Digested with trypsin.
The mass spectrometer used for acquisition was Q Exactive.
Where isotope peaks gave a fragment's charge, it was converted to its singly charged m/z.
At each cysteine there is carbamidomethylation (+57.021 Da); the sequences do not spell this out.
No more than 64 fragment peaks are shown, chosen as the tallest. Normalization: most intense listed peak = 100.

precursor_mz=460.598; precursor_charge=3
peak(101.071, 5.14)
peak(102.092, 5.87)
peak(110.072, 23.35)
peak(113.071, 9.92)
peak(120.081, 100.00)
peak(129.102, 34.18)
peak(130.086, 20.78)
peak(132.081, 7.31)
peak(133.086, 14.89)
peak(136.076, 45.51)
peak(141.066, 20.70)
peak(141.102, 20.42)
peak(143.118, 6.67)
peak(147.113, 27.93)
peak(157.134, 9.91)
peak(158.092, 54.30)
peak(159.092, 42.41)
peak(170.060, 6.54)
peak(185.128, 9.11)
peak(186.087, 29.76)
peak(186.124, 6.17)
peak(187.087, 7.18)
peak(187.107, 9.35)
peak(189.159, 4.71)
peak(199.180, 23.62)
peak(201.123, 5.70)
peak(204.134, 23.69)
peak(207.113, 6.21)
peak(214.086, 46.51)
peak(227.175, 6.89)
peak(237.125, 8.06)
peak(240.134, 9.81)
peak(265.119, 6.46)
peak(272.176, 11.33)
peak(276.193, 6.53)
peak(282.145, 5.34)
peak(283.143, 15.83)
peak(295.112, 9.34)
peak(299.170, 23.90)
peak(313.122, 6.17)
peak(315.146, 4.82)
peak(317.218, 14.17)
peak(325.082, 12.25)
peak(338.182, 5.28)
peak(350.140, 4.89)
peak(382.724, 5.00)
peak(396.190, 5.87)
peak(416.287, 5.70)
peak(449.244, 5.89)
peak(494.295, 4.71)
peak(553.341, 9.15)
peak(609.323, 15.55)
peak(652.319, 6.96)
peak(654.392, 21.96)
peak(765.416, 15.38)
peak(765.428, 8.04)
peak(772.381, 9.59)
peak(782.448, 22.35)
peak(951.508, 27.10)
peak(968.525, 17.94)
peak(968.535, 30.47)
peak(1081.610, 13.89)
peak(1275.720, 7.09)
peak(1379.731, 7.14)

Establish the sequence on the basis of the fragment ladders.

The precursor is at m/z 460.598, its charge is 3+, and its neutral mass is 1378.772 Da.

y series, C-terminal residue first, counted from water plus a proton (19.018):
y1 147.113: +128.095 = K
y2 204.134: +57.021 = G
y3 317.218: +113.084 = L/I
y4 416.287: +99.069 = V
y5 553.341: +137.054 = H
y6 654.392: +101.051 = T
y7 782.448: +128.056 = Q
y8 968.535: +186.087 = W
y9 1081.610: +113.075 = L/I
Beyond the last y ion, up to the whole peptide (MH+): 298.17 = residues left unassigned

b-ion series, N-terminus onward, starting at 1.007 (a proton):
b2 186.087: +185.080 = a gap that fits A + N, or G + Q (order open)
b3 299.170: +113.083 = L/I

Partial sequence: [185.080 Da]LLWQTHVLGK. Leu and Ile weigh the same, so both are written L.

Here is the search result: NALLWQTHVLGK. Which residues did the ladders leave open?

NA accounts for the 185.080 gap (calc. 185.080).
The peptide's calculated mass is 1378.772 Da.

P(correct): 99%
Interpreted peaks: y1 = 147.113, y2 = 204.134, y3 = 317.218, y4 = 416.287, y5 = 553.341, y6 = 654.392, y7 = 782.448, y8 = 968.535, y9 = 1081.610, b2 = 186.087, b3 = 299.170, y1-H2O = 129.102, y1-NH3 = 130.086, y2-H2O = 186.124, y2-NH3 = 187.107, y7-NH3 = 765.428, y7-H2O 2+ = 382.724, y8-NH3 = 951.508, b3-NH3 = 282.145, a2 = 158.092, int(AL-CO) = 157.134, int(AL) = 185.128, int(LL-CO) = 199.180, int(LL) = 227.175, int(WQ) = 315.146, int(THV) = 338.182, immonium Q = 101.071, immonium H = 110.072, immonium W = 159.092